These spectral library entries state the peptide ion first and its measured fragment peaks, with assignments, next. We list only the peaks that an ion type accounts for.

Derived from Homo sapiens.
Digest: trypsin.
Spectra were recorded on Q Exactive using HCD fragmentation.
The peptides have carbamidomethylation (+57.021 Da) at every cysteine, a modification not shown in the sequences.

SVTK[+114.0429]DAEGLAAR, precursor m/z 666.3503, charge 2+
112.09 2 imm(R-NH3)
158.09 3 y1-NH3
159.11 74 a2
175.12 21 y1
187.11 34 b2
201.12 3 internal VT
229.13 3 y2-NH3
246.16 15 y2
270.15 5 b3-H2O
288.16 6 b3
300.17 3 y3-NH3
317.19 26 y3
344.19 14 y7++
358.17 4 internal K[+114.0429]D
429.21 3 internal K[+114.0429]DA
430.28 4 y4
441.21 4 internal TK[+114.0429]D-H2O
459.22 9 internal TK[+114.0429]D
487.30 44 y5
512.28 2 b4-H2O
522.78 17 y9++
564.30 8 y10-H2O++
573.30 35 y10++
616.34 23 y6
657.35 6 precursor-H2O++
687.38 50 y7
802.41 100 y8
1044.55 18 y9
1145.59 24 y10
Confidence in the match: 99%

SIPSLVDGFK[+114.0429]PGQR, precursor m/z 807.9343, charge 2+
101.07 15 imm(Q)
120.08 19 imm(F)
173.13 65 a2
175.12 45 y1
201.12 18 b2
280.17 47 b3-H2O
298.18 66 b3
397.24 18 internal PSLV
457.25 100 y4
512.27 25 internal PSLVD
698.87 22 y12-H2O++
699.39 29 y5
707.88 50 y12++
903.48 61 y7
1018.51 73 y8
1117.58 32 y9
1414.74 15 y12
Confidence in the match: 99%

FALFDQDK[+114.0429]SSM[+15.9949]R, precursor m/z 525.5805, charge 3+
101.07 3 imm(Q)
120.08 100 imm(F)
157.13 7 internal AL-CO
175.12 7 y1
185.13 5 internal AL
191.12 28 a2
219.11 20 b2
233.17 12 internal LF-CO
235.11 2 internal FD-CO
244.09 4 internal DQ
261.16 4 internal LF
263.10 3 internal FD
322.16 1 y2
332.20 3 b3
345.19 3 y3-CH4SO
359.12 2 internal DQD
376.19 3 internal LFD
391.16 2 internal FDQ
409.19 4 y3
432.22 8 y4-CH4SO
482.71 3 y7-NH3++
496.22 12 y4
548.74 2 y8++
622.27 3 y9++
674.36 3 y5-CH4SO
738.36 3 y5
789.39 3 y6-CH4SO
853.39 3 y6
917.45 3 y7-CH4SO
981.44 2 y7
1032.47 4 y8-CH4SO
1096.47 3 y8
Confidence in the match: 99%